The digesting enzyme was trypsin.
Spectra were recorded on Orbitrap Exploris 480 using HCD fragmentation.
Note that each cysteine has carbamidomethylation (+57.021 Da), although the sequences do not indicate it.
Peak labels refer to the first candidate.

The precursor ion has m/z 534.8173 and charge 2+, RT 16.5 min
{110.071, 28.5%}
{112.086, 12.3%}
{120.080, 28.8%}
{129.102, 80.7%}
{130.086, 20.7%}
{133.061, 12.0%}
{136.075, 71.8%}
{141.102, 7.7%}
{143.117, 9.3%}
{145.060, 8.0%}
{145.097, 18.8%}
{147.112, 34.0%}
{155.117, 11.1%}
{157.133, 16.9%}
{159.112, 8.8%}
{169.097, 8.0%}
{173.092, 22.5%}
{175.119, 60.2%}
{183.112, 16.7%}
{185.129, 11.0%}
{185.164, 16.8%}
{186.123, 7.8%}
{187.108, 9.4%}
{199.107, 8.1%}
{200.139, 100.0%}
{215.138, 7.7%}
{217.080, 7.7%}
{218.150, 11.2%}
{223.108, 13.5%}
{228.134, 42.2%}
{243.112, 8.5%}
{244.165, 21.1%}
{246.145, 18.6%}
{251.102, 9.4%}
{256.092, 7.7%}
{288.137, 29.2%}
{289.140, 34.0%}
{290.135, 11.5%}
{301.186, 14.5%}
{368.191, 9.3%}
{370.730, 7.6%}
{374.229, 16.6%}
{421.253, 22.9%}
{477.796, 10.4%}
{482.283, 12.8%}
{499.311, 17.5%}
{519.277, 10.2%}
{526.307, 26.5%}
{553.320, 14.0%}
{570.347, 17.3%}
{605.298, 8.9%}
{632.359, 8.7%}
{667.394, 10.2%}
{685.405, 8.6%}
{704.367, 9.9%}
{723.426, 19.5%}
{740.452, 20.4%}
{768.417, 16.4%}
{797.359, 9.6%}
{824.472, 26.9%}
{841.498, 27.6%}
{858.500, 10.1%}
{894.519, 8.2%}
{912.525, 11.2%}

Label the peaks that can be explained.
* 175.119 = y1 +R
* 499.311 = y4 +PAR
* 570.347 = y5 +A
* 740.452 = y7 +GI
* 370.730 = y7^2
* 841.498 = y8 +T
* 421.253 = y8^2
* 477.796 = y9^2 +L
* 228.134 = b2 +NL
* 894.519 = b9
* 482.283 = y4-17
* 553.320 = y5-17
* 723.426 = y7-17
* 824.472 = y8-17
* 368.191 = b4-18
* 200.139 = a2
* 301.186 = a3
* 526.307 = parent-17^2
* 112.086 = immonium R-17

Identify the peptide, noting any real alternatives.
NLTGIAPARR [confident, 99%]

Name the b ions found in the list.
b2 and b9.

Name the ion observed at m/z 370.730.
What appears at m/z 370.730 is y7^2, namely the last 7 residues (GIAPARR), charge 2+.

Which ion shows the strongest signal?
Identity of m/z 200.139: a2 - the first 2 residues (NL), charge 1+, minus CO.

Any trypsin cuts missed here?
1, on the C-terminal side of R9.